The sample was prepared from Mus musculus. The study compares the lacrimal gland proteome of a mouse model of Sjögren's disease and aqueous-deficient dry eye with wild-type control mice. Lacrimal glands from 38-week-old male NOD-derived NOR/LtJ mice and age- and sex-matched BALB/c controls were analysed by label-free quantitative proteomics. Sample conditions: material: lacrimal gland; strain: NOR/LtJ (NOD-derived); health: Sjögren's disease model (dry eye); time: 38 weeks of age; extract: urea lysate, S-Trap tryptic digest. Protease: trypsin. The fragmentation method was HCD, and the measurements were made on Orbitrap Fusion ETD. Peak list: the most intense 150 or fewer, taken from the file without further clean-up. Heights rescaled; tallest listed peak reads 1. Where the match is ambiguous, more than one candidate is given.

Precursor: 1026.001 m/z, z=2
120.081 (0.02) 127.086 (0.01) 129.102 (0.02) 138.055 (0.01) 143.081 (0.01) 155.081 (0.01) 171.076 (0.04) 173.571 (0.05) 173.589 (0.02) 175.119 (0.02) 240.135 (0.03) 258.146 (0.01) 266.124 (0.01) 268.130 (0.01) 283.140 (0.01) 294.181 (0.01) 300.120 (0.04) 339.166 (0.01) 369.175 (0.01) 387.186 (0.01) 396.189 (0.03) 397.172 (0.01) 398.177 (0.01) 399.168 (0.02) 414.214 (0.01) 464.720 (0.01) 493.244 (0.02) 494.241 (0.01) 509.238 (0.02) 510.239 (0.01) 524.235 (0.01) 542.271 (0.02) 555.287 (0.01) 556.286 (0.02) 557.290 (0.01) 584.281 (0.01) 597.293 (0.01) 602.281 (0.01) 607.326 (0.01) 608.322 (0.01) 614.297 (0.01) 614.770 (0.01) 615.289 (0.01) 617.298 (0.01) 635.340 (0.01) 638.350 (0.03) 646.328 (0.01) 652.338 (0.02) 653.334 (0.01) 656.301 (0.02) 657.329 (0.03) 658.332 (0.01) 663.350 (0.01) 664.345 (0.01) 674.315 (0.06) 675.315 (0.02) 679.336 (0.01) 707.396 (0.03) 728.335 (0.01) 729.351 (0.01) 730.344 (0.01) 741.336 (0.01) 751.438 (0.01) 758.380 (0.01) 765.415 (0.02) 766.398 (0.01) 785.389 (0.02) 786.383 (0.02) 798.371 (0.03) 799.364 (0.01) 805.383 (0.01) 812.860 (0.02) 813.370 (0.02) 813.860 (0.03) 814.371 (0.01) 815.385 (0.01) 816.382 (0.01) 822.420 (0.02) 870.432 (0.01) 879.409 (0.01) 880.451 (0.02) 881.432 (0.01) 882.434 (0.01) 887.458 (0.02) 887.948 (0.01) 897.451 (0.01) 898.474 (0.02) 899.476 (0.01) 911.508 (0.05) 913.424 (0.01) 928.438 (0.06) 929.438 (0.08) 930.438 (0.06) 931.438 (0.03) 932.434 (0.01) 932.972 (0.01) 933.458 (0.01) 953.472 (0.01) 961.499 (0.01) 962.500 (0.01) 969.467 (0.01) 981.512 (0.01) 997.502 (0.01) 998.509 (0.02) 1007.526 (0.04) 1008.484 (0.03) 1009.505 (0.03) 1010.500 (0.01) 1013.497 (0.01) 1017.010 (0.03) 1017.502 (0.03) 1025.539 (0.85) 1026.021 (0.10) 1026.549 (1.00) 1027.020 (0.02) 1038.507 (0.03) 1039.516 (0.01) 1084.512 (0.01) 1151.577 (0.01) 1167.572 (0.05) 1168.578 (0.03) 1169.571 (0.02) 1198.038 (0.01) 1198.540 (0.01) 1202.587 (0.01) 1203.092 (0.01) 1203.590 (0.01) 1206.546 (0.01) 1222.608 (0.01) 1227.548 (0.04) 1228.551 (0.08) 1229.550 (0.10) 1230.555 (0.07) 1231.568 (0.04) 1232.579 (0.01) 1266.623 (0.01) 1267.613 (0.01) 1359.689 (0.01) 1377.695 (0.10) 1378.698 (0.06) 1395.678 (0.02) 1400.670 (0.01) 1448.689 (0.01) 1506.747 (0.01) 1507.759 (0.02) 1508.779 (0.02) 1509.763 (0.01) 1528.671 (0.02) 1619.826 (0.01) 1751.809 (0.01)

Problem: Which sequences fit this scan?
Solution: WTEKEPEISADLKDDFK (high)

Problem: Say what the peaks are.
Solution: 1377.695 y12 | 674.315 b5 | 1378.698 y12+i | 1038.507 y9 | 1017.010 prec-H2O(2+) | 880.451 y7 | 765.415 y6 | 656.301 b5-H2O | 129.102 y1-H2O | 1507.759 y13+i | 675.315 b5+i | 652.338 y5 | 399.168 b3-H2O | 120.081 imm F | 387.186 int EKE | 1039.516 y9+i | 1013.497 b8 | 524.235 y4 | 369.175 int EKE-H2O | 1151.577 y10 | 879.409 b15(2+) | 1506.747 y13 | 882.434 y15(2+) | 294.181 y2 | 933.458 y8-H2O | 932.972 y16(2+) | 1359.689 y12-H2O | 1509.763 b13-H2O

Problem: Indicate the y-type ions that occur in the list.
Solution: y2, y4, y5, y6, y7, y9, y10, y12, y13, y15 and y16.

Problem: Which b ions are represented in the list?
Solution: b5, b8 and b15.

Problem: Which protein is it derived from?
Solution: Exocrine gland secreted peptide 18 (Esp18, A8R0V1), residues 27 to 43.

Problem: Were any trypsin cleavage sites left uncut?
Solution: Missed after K4 and K13; count 2.